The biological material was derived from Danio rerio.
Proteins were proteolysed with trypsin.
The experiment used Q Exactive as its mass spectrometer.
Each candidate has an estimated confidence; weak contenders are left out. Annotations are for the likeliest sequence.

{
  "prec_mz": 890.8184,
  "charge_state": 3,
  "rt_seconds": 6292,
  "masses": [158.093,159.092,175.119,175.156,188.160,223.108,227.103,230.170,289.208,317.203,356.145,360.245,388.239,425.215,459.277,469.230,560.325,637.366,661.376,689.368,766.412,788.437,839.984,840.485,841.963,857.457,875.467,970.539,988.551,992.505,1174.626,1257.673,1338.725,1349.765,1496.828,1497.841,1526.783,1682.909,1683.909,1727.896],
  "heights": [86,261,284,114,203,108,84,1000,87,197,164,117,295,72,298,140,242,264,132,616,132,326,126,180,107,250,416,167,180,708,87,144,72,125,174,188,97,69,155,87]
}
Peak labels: 158.09 y1-NH3, 159.09 Imm-W, 175.12 y1, 227.10 internal PE, 230.17 whole tag, 289.21 a1, 317.20 b1, 356.15 internal PEE, 360.25 a2, 388.24 b2, 425.22 y3, 459.28 b3, 469.23 internal PEEL, 560.33 b4, 637.37 y5, 661.38 a5, 689.37 b5, 766.41 y6, 788.44 b6, 839.98 b11²⁺, 840.49 b11²⁺ 13C, 841.96 y11²⁺, 857.46 b7-H2O, 875.47 b7, 970.54 b8-H2O, 988.55 b8, 992.51 y8, 1174.63 b9, 1349.77 y9, 1496.83 y10, 1497.84 y10 13C, 1682.91 y11
Sequences that fit: {"(+229.16)-SAATEVSLWFK(+229.16)PEELVSYR": 0.99}
Modifications: a TMT 6/10/11-plex tag on the N-terminus and a TMT 6/10/11-plex tag on K11; Calculated mass: 2669.4470 Da; Error: -5.1 ppm; Explained intensity: 89%; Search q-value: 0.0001; Protein: Nucleoside diphosphate kinase (nme2b.2, Q7SXL4); Location: 126-144; Species: Danio rerio; Measured neutral mass: 2669.433 Da; Stretches of unproven order: P12-E13, L15-V16, S17-Y18